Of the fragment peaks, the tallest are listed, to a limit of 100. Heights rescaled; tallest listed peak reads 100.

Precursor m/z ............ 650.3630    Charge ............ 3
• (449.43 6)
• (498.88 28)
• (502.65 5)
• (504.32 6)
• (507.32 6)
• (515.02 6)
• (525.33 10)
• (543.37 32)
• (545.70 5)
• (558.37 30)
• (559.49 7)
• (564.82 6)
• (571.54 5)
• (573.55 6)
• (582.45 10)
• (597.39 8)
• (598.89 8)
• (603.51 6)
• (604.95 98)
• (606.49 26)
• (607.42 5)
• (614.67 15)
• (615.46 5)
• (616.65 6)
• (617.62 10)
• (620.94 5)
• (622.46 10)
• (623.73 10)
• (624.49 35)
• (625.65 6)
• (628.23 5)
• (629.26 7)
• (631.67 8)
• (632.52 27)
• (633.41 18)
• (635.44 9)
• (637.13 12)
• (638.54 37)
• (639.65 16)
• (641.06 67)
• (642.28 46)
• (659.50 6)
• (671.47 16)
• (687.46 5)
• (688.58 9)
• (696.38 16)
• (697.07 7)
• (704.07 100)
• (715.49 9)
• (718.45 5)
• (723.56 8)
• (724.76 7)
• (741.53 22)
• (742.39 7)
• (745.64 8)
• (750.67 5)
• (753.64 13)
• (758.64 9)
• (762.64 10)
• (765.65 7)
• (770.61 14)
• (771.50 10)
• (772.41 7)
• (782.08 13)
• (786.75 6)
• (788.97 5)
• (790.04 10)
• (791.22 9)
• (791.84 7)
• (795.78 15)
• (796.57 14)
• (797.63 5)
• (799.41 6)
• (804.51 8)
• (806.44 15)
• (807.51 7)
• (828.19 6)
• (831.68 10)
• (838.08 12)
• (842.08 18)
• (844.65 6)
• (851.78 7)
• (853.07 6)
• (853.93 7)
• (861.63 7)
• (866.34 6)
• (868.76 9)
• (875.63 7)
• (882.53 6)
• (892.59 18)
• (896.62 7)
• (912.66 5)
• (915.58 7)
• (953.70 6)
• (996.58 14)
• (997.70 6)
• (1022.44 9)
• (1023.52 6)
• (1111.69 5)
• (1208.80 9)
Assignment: SSLVGVVVPDPEVLPGWAK
Confidence: 99%
Competing matches: -
PTMs: none
Calculated mass: 1948.0670 Da
Mass error: +0.1 ppm
Share of listed intensity explained: 39%
Cleavages seen: 10 of 18
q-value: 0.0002
Precursor neutral mass: 1948.067 Da
Order not fixed by the main ion series: S1-L3, P11-E12, P15-K19
Ions assigned: 498.88 y9++, 525.33 b6-H2O+, 543.37 b6+, 558.37 y5+, 559.49 y5+ isotope, 604.95 y11++, 624.49 b7-H2O+, 625.65 b7-H2O+ isotope, 671.47 y6+, 696.38 b14++, 704.07 y13++, 741.53 b8+, 742.39 b8+ isotope, 753.64 y14++, 770.61 y7+, 782.08 y15++, 831.68 y16++, 882.53 y8-NH3+, 953.70 b10+, 996.58 y9+, 997.70 y9+ isotope, 1111.69 y10+, 1208.80 y11+

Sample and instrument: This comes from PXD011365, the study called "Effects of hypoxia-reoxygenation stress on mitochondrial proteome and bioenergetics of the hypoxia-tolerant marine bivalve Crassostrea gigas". The sample is from Magallana gigas. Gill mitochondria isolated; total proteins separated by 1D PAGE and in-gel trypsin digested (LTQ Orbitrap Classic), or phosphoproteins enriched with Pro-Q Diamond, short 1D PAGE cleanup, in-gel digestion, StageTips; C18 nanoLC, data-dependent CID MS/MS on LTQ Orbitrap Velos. Recorded for this sample: material: gill mitochondria; extract: phosphoprotein-enriched mitochondrial proteins. The proteins were cleaved with trypsin. Low-resolution MS/MS; allow 0.5 m/z on fragment masses.